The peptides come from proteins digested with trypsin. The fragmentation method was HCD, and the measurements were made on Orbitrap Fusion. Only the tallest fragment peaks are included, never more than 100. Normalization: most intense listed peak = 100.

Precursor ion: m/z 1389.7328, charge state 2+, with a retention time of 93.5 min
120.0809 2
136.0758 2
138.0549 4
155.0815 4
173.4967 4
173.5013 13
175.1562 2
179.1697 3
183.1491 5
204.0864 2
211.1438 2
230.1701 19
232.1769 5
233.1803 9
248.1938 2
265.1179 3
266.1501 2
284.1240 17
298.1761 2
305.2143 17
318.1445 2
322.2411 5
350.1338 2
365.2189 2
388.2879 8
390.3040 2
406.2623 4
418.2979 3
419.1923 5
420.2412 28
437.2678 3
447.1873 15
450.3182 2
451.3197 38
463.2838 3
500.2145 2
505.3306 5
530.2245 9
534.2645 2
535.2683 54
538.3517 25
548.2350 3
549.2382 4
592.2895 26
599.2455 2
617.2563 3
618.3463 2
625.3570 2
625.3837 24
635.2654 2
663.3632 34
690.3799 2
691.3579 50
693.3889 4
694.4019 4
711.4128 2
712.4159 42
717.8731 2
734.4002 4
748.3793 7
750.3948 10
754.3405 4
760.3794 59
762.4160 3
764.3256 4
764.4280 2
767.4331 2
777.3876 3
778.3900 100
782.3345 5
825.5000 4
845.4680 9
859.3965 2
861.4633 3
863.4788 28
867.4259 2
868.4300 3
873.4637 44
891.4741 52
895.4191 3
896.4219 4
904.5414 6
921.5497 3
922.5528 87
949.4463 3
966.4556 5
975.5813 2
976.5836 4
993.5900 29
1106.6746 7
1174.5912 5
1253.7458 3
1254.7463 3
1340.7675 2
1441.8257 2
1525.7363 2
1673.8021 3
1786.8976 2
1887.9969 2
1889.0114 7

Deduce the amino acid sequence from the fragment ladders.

Precursor: m/z 1389.7328; charge: 2+; neutral mass: 2777.451 Da.

In the y series, reading runs from the C-terminus and begins at water plus a proton (19.018):
y1 451.3197: +432.3019 = K(+304.21)
y2 538.3517: +87.0320 = S
y3 625.3837: +87.0320 = S
y4 712.4159: +87.0322 = S
y5 825.5000: +113.0841 = L/I
y6 922.5528: +97.0528 = P
y7 993.5900: +71.0372 = A
y8 1106.6746: +113.0846 = L/I
y9 1253.7458: +147.0712 = F
y10 1340.7675: +87.0217 = S
y11 1441.8257: +101.0582 = T
y? 1887.9969: +446.1712 = an open gap
Remainder from the last y ion to MH+: 890.46 = an open gap

b series from the N-terminal end, starting value H+ (1.007):
b1 420.2412: +419.2339 = D with the terminal +304.21
b2 535.2683: +115.0271 = D
b3 592.2895: +57.0212 = G
b4 691.3579: +99.0684 = V
b5 778.3900: +87.0321 = S
b6 891.4741: +113.0841 = L/I
b? 1174.5912: +283.1171 = tentatively P + W, order unknown
b? 1525.7363: +351.1451 = an open gap

b 1174.5912 plus y 1441.8257 differs from the neutral mass plus two protons by 163.05 = Y

That gives (tmtpro)-DDGVSL<gap 283.1171>YTSFLAPLSSSK(tmtpro); these steps do not settle the rest. Each L may be isoleucine.

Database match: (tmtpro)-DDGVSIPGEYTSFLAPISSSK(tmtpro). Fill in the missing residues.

283.1171 Da is PGE, whose residues add up to 283.117.
Peptide mass: 2777.462 Da (calculated).

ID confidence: 99%
Assigned peaks:
mz,ion
451.3197,y1
538.3517,y2
625.3837,y3
712.4159,y4
825.5000,y5
922.5528,y6
993.5900,y7
1106.6746,y8
1253.7458,y9
1340.7675,y10
1441.8257,y11
1887.9969,y15
420.2412,b1
535.2683,b2
592.2895,b3
691.3579,b4
778.3900,b5
891.4741,b6
1174.5912,b9
1525.7363,b12
694.4019,y4-H2O
904.5414,y6-H2O
975.5813,y7-H2O
760.3794,b5-H2O
873.4637,b6-H2O
663.3632,a4
750.3948,a5
863.4788,a6
155.0815,internal-PG
183.1491,internal-IP-CO
211.1438,internal-IP
265.1179,internal-YT
284.1240,internal-PGE
298.1761,internal-SIP
350.1338,internal-GEY
447.1873,internal-PGEY
548.2350,internal-PGEYT
635.2654,internal-PGEYTS
120.0809,imm(F)
136.0758,imm(Y)
305.2143,tag ion
1254.7463,y9 isotope